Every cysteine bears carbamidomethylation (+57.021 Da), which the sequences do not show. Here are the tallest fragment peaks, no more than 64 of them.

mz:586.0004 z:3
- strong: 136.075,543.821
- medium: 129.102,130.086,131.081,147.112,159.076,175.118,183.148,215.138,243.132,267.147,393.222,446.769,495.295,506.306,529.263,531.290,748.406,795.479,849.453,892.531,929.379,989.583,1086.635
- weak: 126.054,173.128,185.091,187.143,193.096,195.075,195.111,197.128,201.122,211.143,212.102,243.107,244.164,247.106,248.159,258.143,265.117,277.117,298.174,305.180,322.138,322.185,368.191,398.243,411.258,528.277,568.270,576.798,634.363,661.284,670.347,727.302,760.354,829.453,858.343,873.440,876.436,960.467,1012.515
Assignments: 147.112 is y1, 244.164 is y2, 795.479 is y7, 398.243 is y7^2, 892.531 is y8, 446.769 is y8^2, 989.583 is y9, 495.295 is y9^2, 1086.635 is y10, 543.821 is y10^2, 159.076 is b2, 258.143 is b3, 670.347 is b8, 129.102 is y1-H2O, 130.086 is y1-NH3, 748.406 is b16-NH3^2, 131.081 is a2, 243.107 is internal-NGA
Interpretation: SAVNGAGLPPPPANLRPK
P(correct): 0.90
Modified residues: none; Elemental formula: C78H130N24O22; Explained intensity: 37%; Bond coverage: 8 of 17; Organism: Sparus aurata; Measured neutral mass: 1754.979 Da
Probably co-isolated: TGYTNQLAFR, charge 2, m/z 585.80; its peaks: 175.118 is y1, 322.138 is b3, 322.185 is y2, 393.222 is y3, 506.306 is y4, 634.363 is y5, 849.453 is y7, 1012.515 is y8

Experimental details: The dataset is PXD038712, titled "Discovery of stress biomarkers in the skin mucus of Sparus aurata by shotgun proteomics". Sample species: Sparus aurata. Recorded for this sample: material: skin mucus; treatment: hypoxia. Digestion: trypsin. Run on Q Exactive.